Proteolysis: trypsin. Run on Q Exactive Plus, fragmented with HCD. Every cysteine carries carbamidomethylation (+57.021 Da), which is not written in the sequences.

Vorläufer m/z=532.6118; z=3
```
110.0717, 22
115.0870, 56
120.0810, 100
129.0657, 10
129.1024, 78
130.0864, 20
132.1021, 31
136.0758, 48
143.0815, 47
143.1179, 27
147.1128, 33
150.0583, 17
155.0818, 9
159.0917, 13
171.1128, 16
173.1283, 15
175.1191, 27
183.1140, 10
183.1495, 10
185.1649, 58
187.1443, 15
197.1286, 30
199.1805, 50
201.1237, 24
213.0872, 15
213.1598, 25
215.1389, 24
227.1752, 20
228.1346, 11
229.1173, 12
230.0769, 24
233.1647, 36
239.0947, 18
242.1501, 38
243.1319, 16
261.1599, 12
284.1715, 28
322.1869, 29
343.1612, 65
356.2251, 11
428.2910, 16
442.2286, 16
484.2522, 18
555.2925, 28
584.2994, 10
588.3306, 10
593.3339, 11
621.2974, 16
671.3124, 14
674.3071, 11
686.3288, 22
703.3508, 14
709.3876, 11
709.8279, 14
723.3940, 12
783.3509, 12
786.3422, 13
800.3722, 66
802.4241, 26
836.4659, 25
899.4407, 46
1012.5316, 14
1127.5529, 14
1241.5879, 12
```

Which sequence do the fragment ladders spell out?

A precursor at m/z 532.6118 with charge 3+ means a neutral mass of 1594.814 Da.

y series from the C-terminal end, starting value H2O + H+ (19.018):
y1 147.1128: +128.0950 = K
y2 284.1715: +137.0587 = H
y4 484.2522: +200.0807 = a gap that fits A + E (order open)
y5 555.2925: +71.0403 = A
y6 686.3288: +131.0363 = M
y7 800.3722: +114.0434 = N
y8 899.4407: +99.0685 = V
y9 1012.5316: +113.0909 = L/I
y10 1127.5529: +115.0213 = D
y11 1241.5879: +114.0350 = N
The last y ion falls 354.23 short of MH+, which corresponds to residues left unassigned

b ladder from the N-terminus, baseline proton = 1.007:
b2 143.0815: +142.0742 = maybe A + A
b3 242.1501: +99.0686 = V
b? 584.2994: +342.1493 = residues left unassigned

From b 242.1501, y 1241.5879 and the neutral mass: 113.09 = L/I

What the steps support is [142.0742]VLNDLVNMA[200.0807]HK; they leave the rest open. Read L as L or I.

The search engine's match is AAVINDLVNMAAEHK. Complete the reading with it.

The gap of 142.0742 is AA, calculated 142.074.
The gap of 200.0807 is AE, calculated 200.080.
Peptide mass: 1594.814 Da (calculated).

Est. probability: 99%
Labelled peaks: y_1-H2O at 129.1024; y_7 at 800.3722; int(IND) at 343.1612; a_2 at 115.0870; b_2 at 143.0815; y_8 at 899.4407; b_3 at 242.1501; y_1 at 147.1128; y_2 at 284.1715; y_5 at 555.2925; y_6 at 686.3288; immonium H at 110.0717; y_1-NH3 at 130.0864; y_4 at 484.2522; y_11++ at 621.2974; int(VIND) at 442.2286; y_10 at 1127.5529; y_9 at 1012.5316; y_11 at 1241.5879; y_7-NH3 at 783.3509; b_6 at 584.2994